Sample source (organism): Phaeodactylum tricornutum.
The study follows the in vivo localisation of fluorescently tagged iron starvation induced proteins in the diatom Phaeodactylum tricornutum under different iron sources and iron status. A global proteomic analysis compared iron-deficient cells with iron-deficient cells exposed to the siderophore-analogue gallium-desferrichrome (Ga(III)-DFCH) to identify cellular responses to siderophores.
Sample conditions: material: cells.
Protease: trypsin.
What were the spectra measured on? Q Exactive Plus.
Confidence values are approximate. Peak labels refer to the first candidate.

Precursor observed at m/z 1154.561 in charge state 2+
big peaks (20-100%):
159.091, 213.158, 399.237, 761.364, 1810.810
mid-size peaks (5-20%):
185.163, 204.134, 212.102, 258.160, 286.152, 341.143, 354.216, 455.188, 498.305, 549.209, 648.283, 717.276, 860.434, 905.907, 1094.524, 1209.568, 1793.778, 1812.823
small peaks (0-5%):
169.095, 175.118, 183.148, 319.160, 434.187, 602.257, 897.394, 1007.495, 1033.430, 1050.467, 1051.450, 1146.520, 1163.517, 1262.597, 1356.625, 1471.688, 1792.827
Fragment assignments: 159.091 [imm W], 399.237 [b3], 1810.810 [y16], 761.364 [y7], 213.158 [b2], 549.209 [y5], 258.160 [VW-CO internal], 1094.524 [y10], 185.163 [a2], 212.102 [PN internal], 860.434 [y8], 341.143 [PNE internal], 286.152 [VW internal], 498.305 [b4], 648.283 [y6], 204.134 [y2], 1209.568 [y11], 905.907 [y16++], 1793.778 [y16-NH3], 455.188 [PNEN internal], 434.187 [y4], 1356.625 [y12], 319.160 [y3], 897.394 [y16-NH3++], 1007.495 [y9], 602.257 [PNENF internal]
Possible sequences:
1) LVWVPNENFDSFVLVDDDGK (confident, 99%)
Mods: none
Calculated mass: 2307.1059 Da
Intensity explained: 87%
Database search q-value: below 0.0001
Protein match: Uncharacterized protein (PHATRDRAFT_35224, B7FXX0)
Protein positions: 205-224
Taxon: Phaeodactylum tricornutum
Neutral mass: 2307.107 Da